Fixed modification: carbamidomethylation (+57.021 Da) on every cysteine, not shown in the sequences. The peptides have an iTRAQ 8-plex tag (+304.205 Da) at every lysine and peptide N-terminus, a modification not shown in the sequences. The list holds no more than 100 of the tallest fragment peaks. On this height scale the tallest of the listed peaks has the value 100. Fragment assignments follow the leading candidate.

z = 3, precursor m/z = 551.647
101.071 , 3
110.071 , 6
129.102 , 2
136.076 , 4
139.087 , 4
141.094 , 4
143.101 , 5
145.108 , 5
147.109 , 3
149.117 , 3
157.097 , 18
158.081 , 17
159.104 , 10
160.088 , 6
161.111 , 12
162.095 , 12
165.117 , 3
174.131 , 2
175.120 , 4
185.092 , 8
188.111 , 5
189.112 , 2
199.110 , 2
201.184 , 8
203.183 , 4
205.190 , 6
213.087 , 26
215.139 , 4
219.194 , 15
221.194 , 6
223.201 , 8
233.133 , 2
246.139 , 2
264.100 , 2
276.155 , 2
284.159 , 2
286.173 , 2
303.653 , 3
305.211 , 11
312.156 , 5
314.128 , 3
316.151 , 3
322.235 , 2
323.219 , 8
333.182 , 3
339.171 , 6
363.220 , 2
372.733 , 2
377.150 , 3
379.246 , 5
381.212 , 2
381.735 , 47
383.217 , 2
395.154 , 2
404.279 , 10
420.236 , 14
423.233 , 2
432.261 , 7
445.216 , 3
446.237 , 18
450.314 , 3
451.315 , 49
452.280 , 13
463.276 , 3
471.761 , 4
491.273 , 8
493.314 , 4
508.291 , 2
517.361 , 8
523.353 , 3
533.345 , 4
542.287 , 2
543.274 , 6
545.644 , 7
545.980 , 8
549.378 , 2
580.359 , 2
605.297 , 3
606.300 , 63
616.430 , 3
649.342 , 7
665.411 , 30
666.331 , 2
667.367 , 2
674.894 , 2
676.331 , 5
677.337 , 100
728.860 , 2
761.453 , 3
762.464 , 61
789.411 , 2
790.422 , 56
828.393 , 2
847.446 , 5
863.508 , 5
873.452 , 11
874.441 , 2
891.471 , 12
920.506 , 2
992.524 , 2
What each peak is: int PD-CO = 185.092; int PD = 213.087; int LT = 215.139; int ALT = 286.173; whole tag = 305.211; int PDV = 312.156; y4-H2O^2 = 372.733; y4^2 = 381.735; b1 = 420.236; y5^2 = 432.261; y1 = 451.315; a2 = 463.276; b2 = 491.273; precursor-H2O^3 = 545.644; precursor-H2O^3 isotope = 545.980; b3 = 606.300; a4 = 649.342; y3 = 665.411; b4 = 677.337; y4 = 762.464; b5 = 790.422; y5 = 863.508; b6-H2O = 873.452; b6 = 891.471
Candidate: DADALTPDVK, probability 99%
Modified residues: only the fixed ones; Molecular formula: C58[13C]14H121N17[15N]2O24; Bond coverage: 8 of 9; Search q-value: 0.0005; Measured neutral mass: 1651.919 Da; Order taken from the database: D8-V9

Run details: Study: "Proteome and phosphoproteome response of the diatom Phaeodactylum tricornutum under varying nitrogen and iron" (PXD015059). Species: Phaeodactylum tricornutum. Sample conditions: material: cells. Protease: trypsin. MS used: LTQ Orbitrap Velos.